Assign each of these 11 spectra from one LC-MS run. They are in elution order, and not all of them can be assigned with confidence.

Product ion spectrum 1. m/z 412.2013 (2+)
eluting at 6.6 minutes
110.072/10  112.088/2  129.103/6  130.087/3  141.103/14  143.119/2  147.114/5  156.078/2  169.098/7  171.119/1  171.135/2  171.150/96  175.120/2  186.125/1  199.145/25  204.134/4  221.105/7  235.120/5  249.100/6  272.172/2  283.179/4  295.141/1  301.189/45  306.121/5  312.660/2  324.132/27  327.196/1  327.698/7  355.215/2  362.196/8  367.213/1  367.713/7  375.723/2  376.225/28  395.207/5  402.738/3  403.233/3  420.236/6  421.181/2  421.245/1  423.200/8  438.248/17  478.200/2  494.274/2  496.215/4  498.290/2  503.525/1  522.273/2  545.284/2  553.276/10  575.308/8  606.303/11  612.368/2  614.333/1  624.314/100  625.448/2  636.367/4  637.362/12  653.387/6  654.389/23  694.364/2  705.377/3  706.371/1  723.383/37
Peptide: no reliable match

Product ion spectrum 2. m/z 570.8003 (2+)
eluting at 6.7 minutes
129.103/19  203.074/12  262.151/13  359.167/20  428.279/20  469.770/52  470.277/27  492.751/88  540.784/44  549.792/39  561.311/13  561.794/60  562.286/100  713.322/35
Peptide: SDRPAADRPR
Estimated confidence: 0.75
Also possible: another sequence or form [0.25]
Assigned peaks: {"b3": 359.167, "y3": 428.279, "y8 2+": 469.770, "precursor-H2O 2+": 561.794, "precursor-NH3 2+": 562.286, "b7": 713.322}

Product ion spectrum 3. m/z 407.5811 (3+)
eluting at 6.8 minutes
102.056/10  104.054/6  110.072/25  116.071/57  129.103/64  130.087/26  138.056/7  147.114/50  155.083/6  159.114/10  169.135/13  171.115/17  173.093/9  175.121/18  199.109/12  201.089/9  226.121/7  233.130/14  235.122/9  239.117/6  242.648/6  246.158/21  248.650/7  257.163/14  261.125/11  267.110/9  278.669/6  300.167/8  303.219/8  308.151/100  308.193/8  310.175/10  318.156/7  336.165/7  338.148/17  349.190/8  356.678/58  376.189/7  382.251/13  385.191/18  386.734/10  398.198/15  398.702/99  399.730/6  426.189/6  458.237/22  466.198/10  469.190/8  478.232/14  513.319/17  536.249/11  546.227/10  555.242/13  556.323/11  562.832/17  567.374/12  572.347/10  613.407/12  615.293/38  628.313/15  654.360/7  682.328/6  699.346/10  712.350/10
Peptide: KRGPKPVPDAR
Estimated confidence: 0.65
Also possible: another sequence or form [0.35]
Assigned peaks: {"y1": 175.121, "y2": 246.158, "b7 2+": 382.251, "y4": 458.237, "b5": 567.374, "y6": 654.360}
Looks chimeric with: TPHEAMK (2+, m/z 407.20): y1 147.114, b2 199.109, b3 336.165, y3 349.190, y4 478.232, b5 536.249, y5 615.293, y6 712.350

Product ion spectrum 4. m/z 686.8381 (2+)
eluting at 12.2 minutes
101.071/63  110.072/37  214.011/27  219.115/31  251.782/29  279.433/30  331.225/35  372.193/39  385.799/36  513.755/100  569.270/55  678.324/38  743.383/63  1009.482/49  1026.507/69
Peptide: FAQPGEPGEERR
Estimated confidence: 0.90
Also possible: none close
Modifications: none
Chemical formula: C58H89N19O20
Assigned peaks: {"imm Q": 101.071, "b2": 219.115, "y2": 331.225, "y6 2+": 372.193, "y9 2+": 513.755, "y10-NH3 2+": 569.270, "precursor-NH3 2+": 678.324, "y6": 743.383, "y9-NH3": 1009.482, "y9": 1026.507}

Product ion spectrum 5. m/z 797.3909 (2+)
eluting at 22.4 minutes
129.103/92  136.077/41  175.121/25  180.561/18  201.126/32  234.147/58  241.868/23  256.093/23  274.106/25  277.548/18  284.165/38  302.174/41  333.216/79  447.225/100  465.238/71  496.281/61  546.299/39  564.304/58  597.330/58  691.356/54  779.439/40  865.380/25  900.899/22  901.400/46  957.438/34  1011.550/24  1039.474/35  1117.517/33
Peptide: no reliable match

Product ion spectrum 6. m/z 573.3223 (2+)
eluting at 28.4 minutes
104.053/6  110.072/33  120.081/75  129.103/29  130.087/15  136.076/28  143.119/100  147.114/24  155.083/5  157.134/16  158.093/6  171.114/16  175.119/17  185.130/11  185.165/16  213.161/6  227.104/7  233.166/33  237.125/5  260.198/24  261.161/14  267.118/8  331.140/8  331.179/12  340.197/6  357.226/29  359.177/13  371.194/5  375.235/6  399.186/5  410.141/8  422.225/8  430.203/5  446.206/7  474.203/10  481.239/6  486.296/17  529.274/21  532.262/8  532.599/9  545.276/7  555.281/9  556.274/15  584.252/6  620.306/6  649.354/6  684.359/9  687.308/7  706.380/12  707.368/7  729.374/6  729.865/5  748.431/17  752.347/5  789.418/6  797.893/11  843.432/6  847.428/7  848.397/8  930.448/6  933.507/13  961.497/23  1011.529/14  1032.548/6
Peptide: IASGDAVFLRP
Estimated confidence: 0.30
Also possible: LAFLGTPEAAR [0.05]; another sequence or form [0.65]
Assigned peaks, taking the likeliest candidate: {"imm F": 120.081, "a2": 157.134, "b2": 185.130, "y9": 961.497, "y10": 1032.548}

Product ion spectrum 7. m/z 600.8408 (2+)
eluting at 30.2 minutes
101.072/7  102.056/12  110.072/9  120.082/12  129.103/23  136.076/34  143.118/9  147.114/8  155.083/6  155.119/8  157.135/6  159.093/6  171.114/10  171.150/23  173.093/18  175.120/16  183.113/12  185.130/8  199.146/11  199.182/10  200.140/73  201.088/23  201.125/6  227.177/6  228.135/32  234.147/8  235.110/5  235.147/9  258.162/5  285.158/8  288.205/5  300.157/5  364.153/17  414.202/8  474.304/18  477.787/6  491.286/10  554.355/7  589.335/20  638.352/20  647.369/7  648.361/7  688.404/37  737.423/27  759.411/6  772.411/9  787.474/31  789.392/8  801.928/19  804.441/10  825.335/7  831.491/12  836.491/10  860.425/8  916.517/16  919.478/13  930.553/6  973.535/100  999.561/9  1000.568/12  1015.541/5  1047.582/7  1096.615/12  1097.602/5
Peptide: NLGEVVDLSVR
Estimated confidence: 0.90
Also possible: none close
Modifications: none
Chemical formula: C51H89N15O18
Assigned peaks: {"imm E": 102.056, "y1": 175.120, "a2": 200.140, "b2": 228.135, "b3": 285.158, "internal LGE": 300.157, "b4": 414.202, "y4": 474.304, "y5": 589.335, "y6": 688.404, "y7": 787.474, "y8": 916.517, "y9": 973.535}
Looks chimeric with: AEYVVFGSISK (2+, m/z 600.32): y1 147.114, b2 201.088, y2 234.147, b3 364.153, y5 491.286, y6 638.352, y7 737.423, y8 836.491, y9 999.561

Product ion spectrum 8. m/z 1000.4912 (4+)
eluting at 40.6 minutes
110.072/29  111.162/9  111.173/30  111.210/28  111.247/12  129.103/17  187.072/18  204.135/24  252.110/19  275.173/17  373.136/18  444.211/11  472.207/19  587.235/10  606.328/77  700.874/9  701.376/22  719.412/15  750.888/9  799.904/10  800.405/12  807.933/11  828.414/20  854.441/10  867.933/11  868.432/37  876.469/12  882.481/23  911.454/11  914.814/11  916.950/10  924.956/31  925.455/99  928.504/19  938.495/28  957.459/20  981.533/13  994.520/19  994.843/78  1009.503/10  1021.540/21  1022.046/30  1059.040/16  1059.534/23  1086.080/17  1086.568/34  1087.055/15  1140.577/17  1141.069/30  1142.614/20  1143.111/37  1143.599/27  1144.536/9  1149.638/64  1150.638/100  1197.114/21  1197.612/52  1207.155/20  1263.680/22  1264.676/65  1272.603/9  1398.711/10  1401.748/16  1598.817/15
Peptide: no reliable match
Seems to contain ions of: GEADVDKLEWGALNVHNPAVYLPSFAGK (3+, m/z 999.84): b2 187.072, y2 204.135, y3 275.173, b4 373.136, b5 472.207, y6 606.328, y7 719.412, b8 828.414, b9 957.459, y11 1149.638, y12 1263.680

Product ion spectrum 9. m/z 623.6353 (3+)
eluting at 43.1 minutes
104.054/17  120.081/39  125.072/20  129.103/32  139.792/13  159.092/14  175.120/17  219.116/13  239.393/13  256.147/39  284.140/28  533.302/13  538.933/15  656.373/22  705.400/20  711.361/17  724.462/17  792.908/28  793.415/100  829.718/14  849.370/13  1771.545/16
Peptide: unidentified

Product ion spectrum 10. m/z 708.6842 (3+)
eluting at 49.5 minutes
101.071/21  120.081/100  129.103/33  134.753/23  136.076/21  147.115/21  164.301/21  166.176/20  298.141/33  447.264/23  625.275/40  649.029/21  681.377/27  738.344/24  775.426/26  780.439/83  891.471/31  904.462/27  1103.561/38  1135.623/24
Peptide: no confident match

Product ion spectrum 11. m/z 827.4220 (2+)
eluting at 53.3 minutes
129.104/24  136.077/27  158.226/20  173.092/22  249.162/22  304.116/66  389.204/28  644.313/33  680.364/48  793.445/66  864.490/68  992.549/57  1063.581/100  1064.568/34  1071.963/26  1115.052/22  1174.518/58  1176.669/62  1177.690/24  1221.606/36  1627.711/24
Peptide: unknown
Seems to contain ions of: TSDIAGDGTTTATILAQAIFTEGVK (3+, m/z 827.77): b3 304.116, y6 680.364, y7 793.445, y10 1063.581, y11 1176.669

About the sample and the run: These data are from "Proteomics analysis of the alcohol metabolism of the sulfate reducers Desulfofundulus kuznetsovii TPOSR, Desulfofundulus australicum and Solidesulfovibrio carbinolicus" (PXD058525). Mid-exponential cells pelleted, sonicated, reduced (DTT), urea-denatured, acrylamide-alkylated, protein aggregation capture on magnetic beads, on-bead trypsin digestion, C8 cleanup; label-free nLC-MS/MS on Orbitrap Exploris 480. Sample conditions: material: cells; genotype: wild type; treatment: electron donor: methanol; dose: 20 mM; medium: sulfate basal medium with cobalt and vitamin B12; time: mid-exponential phase. Protein cleavage by trypsin. The fragmentation method was HCD, and the measurements were made on Orbitrap Exploris 480.